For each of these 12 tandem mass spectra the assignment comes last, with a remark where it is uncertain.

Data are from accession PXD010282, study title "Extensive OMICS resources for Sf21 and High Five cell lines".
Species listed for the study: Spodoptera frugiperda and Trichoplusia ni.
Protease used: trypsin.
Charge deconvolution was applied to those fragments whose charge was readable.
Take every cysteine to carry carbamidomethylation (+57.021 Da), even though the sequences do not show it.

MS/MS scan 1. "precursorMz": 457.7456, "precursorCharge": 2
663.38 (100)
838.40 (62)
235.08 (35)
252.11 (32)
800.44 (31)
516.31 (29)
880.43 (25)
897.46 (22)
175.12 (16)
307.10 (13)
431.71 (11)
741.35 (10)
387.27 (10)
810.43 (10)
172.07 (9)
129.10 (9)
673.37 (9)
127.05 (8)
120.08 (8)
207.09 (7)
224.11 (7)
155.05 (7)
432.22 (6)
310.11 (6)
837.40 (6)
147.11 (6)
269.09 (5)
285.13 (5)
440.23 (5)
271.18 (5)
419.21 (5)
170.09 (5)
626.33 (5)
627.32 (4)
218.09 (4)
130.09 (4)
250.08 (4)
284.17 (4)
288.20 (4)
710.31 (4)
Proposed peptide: NHFEVLR
How sure: firm, 98%
Other contenders: none in contention
Modifications: none
Measured neutral mass: 913.477 Da
Order taken from the database: none
Fragment assignments: {"y1": 175.12, "y2": 288.20, "y3": 387.27, "y4": 516.31, "y5": 663.38, "y6": 800.44, "b2": 252.11, "y2-NH3": 271.18, "b2-NH3": 235.08, "a2": 224.11, "int(HF)": 285.13, "Imm-F": 120.08}

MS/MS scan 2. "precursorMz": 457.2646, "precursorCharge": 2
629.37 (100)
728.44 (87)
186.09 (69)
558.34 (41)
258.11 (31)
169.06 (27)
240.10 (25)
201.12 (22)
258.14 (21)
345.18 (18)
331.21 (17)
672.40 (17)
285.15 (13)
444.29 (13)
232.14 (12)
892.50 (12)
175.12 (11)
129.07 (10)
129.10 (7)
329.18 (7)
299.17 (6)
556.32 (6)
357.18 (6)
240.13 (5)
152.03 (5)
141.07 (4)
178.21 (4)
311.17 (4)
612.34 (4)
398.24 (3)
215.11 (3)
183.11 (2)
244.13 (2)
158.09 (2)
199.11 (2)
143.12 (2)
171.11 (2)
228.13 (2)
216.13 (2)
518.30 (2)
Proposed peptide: GQVANLVGR
How sure: firm, 99%
Other contenders: none in contention
Modifications: none
Measured neutral mass: 912.515 Da
Order taken from the database: G1-Q2
Fragment assignments: {"y1": 175.12, "y2": 232.14, "y3": 331.21, "y4": 444.29, "y5": 558.34, "y6": 629.37, "y7": 728.44, "b2": 186.09, "b3": 285.15, "y2-NH3": 215.11, "y6-NH3": 612.34, "b2-NH3": 169.06, "a2": 158.09, "int(VA-CO)": 143.12, "int(VA)": 171.11, "int(QV)": 228.13, "int(QVA)": 299.17, "int(VANL)": 398.24}

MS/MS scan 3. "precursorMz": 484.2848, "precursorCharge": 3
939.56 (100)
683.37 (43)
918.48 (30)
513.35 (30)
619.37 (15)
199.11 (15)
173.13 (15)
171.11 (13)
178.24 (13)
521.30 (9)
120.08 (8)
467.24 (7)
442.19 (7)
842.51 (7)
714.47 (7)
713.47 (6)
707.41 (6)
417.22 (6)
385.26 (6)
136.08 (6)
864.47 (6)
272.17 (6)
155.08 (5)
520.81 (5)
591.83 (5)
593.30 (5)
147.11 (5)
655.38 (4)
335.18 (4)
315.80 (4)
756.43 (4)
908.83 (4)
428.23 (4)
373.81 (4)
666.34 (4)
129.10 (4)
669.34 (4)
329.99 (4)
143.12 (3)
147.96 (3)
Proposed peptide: unassigned
Measured neutral mass: 1449.833 Da

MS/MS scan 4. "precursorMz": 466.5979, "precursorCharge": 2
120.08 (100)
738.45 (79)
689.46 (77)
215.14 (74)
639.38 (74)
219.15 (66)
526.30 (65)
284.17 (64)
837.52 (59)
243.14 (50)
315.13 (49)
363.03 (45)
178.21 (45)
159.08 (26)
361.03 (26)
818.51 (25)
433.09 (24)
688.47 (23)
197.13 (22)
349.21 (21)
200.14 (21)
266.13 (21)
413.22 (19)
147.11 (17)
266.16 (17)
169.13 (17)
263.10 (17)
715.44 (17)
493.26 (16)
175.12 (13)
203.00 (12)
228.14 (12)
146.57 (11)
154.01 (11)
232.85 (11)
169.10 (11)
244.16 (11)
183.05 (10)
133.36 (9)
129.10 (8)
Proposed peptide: no confident match
Measured neutral mass: 931.181 Da

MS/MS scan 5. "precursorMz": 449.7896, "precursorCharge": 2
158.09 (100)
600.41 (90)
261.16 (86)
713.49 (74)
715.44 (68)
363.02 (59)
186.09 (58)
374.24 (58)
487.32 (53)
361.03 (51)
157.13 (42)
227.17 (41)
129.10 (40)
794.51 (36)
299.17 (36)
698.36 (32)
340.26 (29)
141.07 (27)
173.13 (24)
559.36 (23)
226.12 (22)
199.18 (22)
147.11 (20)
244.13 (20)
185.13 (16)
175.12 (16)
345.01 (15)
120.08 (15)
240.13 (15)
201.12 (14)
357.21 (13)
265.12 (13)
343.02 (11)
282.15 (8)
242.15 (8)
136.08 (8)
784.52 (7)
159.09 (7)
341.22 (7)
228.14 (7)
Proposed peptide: NALLLLNK
How sure: firm, 98%
Other contenders: none in contention
Modifications: none
Measured neutral mass: 897.565 Da
Order taken from the database: none
Fragment assignments: {"y1": 147.11, "y2": 261.16, "y3": 374.24, "y4": 487.32, "y5": 600.41, "y6": 713.49, "y7": 784.52, "b2": 186.09, "b3": 299.17, "y1-H2O": 129.10, "y2-NH3": 244.13, "y3-NH3": 357.21, "b3-NH3": 282.15, "a2": 158.09, "int(AL-CO)": 157.13, "int(AL)": 185.13, "int(LL-CO)": 199.18, "int(LL)": 227.17, "int(LN)": 228.14, "int(LLL)": 340.26, "int(LLN)": 341.22}

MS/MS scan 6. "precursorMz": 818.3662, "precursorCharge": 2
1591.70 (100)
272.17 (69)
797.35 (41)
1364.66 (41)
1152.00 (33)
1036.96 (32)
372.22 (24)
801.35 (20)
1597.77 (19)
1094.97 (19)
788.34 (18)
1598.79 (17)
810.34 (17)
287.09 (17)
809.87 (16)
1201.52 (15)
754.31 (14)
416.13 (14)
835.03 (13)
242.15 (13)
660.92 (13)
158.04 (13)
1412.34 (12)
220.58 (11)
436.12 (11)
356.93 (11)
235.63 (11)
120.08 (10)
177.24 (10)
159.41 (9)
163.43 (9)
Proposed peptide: no reliable match
Measured neutral mass: 1634.718 Da

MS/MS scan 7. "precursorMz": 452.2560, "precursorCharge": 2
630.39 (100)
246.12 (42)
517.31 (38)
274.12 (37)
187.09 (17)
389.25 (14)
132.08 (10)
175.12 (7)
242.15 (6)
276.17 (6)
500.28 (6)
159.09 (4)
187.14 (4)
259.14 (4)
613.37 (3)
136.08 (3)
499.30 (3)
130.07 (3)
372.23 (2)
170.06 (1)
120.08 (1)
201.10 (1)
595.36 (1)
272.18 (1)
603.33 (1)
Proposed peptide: SWLQLTR
How sure: good, 90%
Other contenders: none in contention
Modifications: none
Organism: Trichoplusia ni
Measured neutral mass: 902.497 Da
Order taken from the database: S1-W2
Fragment assignments: {"y1": 175.12, "y2": 276.17, "y3": 389.25, "y4": 517.31, "y5": 630.39, "b2": 274.12, "y2-NH3": 259.14, "y3-NH3": 372.23, "y4-H2O": 499.30, "y4-NH3": 500.28, "y5-NH3": 613.37, "a2": 246.12, "int(LQ)": 242.15, "Imm-W": 159.09}

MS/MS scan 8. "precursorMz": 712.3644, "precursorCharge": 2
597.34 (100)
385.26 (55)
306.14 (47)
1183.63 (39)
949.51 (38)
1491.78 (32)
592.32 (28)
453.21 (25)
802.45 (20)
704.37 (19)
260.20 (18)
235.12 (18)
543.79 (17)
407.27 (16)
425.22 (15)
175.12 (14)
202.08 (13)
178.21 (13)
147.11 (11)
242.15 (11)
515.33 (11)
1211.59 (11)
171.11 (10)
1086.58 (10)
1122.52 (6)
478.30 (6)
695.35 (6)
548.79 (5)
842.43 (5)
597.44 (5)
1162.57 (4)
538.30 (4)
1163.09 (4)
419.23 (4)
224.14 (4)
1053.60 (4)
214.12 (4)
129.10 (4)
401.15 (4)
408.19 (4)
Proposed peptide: no confident match
Measured neutral mass: 1422.714 Da

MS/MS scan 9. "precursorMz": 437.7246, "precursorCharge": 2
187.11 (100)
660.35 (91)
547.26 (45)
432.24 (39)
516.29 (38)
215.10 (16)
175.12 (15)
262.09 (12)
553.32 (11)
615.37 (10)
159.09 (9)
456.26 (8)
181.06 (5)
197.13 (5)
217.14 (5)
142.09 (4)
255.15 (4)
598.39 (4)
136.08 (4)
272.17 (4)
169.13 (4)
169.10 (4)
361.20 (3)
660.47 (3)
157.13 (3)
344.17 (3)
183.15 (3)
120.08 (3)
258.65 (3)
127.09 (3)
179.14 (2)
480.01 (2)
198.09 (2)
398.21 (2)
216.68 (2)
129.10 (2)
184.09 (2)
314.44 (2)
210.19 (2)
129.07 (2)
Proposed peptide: DVLDAWR
How sure: good, 85%
Other contenders: none in contention
Modifications: none
Organism: Trichoplusia ni
Measured neutral mass: 873.435 Da
Order taken from the database: D1-V2
Fragment assignments: {"y1": 175.12, "y2": 361.20, "y3": 432.24, "y4": 547.26, "y5": 660.35, "b2": 215.10, "y2-NH3": 344.17, "a2": 187.11, "Imm-W": 159.09}

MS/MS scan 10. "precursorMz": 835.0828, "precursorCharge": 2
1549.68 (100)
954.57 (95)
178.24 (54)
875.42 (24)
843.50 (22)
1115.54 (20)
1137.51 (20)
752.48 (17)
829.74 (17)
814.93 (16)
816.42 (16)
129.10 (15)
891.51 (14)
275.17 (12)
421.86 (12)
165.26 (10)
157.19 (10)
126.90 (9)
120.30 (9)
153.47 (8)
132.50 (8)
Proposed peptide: no peptide assigned
Measured neutral mass: 1668.151 Da

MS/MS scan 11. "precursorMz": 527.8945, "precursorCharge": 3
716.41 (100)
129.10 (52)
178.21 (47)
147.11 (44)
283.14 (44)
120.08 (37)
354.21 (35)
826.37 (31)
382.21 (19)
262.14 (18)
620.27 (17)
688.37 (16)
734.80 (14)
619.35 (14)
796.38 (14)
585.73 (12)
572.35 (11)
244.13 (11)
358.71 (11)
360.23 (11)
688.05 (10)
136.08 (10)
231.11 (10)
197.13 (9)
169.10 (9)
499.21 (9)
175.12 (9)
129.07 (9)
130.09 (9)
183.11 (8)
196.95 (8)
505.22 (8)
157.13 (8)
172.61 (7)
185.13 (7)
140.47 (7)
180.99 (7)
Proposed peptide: no confident match
Measured neutral mass: 1580.662 Da

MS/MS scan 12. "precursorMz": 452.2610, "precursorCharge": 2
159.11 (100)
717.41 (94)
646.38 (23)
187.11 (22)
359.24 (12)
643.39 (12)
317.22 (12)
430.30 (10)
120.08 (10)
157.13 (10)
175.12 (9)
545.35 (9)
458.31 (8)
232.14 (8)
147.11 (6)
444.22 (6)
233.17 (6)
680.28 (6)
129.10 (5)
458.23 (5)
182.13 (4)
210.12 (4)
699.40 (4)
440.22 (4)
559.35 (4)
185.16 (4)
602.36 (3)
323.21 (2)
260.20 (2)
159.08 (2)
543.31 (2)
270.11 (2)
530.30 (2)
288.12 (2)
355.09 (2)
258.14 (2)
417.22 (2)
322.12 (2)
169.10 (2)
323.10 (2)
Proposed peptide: SVASELGLK
How sure: firm, 99%
Other contenders: none in contention
Modifications: none
Organism: Trichoplusia ni
Measured neutral mass: 902.507 Da
Order taken from the database: S1-V2
Fragment assignments: {"y1": 147.11, "y2": 260.20, "y3": 317.22, "y4": 430.30, "y5": 559.35, "y6": 646.38, "y7": 717.41, "b2": 187.11, "b3": 258.14, "y1-H2O": 129.10, "y7-H2O": 699.40, "b2-H2O": 169.10, "a2": 159.11, "int(AS)": 159.08, "int(ASE-H2O)": 270.11, "int(ASE)": 288.12}